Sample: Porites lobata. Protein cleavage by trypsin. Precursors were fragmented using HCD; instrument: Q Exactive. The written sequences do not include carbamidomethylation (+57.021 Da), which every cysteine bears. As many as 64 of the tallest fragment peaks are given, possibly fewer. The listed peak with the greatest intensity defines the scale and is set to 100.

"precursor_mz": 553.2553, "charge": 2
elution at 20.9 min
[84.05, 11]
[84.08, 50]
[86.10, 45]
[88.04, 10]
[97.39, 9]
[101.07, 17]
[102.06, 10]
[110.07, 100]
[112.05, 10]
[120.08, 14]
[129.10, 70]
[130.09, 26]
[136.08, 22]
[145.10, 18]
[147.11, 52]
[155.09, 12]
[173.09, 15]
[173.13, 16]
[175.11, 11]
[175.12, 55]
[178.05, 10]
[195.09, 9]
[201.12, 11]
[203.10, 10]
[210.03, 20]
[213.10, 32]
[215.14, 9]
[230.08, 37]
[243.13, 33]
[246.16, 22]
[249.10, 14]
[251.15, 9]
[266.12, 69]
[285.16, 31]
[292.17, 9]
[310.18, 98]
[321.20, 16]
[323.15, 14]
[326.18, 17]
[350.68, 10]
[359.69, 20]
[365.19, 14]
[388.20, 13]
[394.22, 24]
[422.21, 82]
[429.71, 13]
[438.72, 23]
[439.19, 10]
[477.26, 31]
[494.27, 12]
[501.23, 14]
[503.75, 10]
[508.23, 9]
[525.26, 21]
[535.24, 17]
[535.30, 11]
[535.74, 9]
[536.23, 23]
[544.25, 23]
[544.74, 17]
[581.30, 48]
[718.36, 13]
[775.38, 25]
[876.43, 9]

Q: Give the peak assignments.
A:
175.12 y1 +R
494.27 y4 +FAT
581.30 y5 +S
718.36 y6 +H
359.69 y6^2
775.38 y7 +G
388.20 y7^2
876.43 y8 +T
438.72 y8^2
230.08 b2 +DN
350.68 y6-H2O^2
429.71 y8-H2O^2
88.04 a1
544.25 prec-H2O^2
544.74 prec-NH3^2
110.07 imm H
120.08 imm F

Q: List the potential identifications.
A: DNTGHSFATR (near certain, 99%)

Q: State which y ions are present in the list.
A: y1, y4, y5, y6, y7 and y8.